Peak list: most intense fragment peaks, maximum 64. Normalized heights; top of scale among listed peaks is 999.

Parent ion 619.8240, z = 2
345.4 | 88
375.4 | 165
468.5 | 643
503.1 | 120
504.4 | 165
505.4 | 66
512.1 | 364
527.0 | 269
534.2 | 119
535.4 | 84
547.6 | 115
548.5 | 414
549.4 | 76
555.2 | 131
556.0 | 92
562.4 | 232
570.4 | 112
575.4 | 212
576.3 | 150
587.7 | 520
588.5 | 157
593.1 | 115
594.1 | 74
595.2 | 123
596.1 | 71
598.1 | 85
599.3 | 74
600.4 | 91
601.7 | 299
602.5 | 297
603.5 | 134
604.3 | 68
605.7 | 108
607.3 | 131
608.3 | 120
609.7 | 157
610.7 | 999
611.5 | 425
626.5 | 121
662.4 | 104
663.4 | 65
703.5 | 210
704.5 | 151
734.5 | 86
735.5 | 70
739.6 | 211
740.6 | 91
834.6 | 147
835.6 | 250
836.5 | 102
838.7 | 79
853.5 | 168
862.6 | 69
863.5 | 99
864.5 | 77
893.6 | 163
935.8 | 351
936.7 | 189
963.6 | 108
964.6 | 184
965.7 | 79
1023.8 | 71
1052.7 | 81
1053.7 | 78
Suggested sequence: DTSPVLGHVGEK (prob. 99%)
Mods: none
Monoisotopic mass: 1237.6303 Da
Explained intensity: 31%
Backbone bonds with an ion: 7 of 11
Organism: Selaginella moellendorffii
Observed mass: 1237.633 Da
Assigned peaks:
345.4 | 88 ?
375.4 | 165 ?
468.5 | 643 y9++
503.1 | 120 ?
504.4 | 165 ?
505.4 | 66 ?
512.1 | 364 y10++
527.0 | 269 ?
534.2 | 119 ?
535.4 | 84 ?
547.6 | 115 ?
548.5 | 414 ?
549.4 | 76 ?
555.2 | 131 ?
556.0 | 92 ?
562.4 | 232 y11++
570.4 | 112 ?
575.4 | 212 ?
576.3 | 150 ?
587.7 | 520 ?
588.5 | 157 ?
593.1 | 115 ?
594.1 | 74 ?
595.2 | 123 ?
596.1 | 71 ?
598.1 | 85 ?
599.3 | 74 ?
600.4 | 91 ?
601.7 | 299 ?
602.5 | 297 ?
603.5 | 134 ?
604.3 | 68 ?
605.7 | 108 ?
607.3 | 131 ?
608.3 | 120 ?
609.7 | 157 ?
610.7 | 999 parent-H2O++
611.5 | 425 ?
626.5 | 121 y6+
662.4 | 104 ?
663.4 | 65 ?
703.5 | 210 ?
704.5 | 151 ?
734.5 | 86 ?
735.5 | 70 ?
739.6 | 211 y7+
740.6 | 91 y7+ 13C
834.6 | 147 ?
835.6 | 250 ?
836.5 | 102 ?
838.7 | 79 y8+
853.5 | 168 ?
862.6 | 69 ?
863.5 | 99 ?
864.5 | 77 ?
893.6 | 163 ?
935.8 | 351 y9+
936.7 | 189 y9+ 13C
963.6 | 108 b10+
964.6 | 184 ?
965.7 | 79 ?
1023.8 | 71 ?
1052.7 | 81 ?
1053.7 | 78 ?

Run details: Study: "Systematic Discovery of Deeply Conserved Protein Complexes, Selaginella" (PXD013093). The sample was obtained from Selaginella moellendorffii. Native extract in Tris/NaCl/NP40 buffer; SEC or triple-column ion exchange (PolyWax, PolyWax, PolyCAT) HPLC fractionation; SP3 or ultrafiltration buffer exchange, reduction/alkylation, trypsin digest, C18 desalting; 75 min data-dependent LC-MS/MS on Orbitrap Fusion/Lumos. Experimental condition: run type: fraction series; material: green tissue; extract: native protein extract, size exclusion chromatography; fraction: SEC fraction 04. Proteolytic enzyme: trypsin. The spectra were recorded on Orbitrap Fusion Lumos. Fragment tolerance: 0.5 m/z.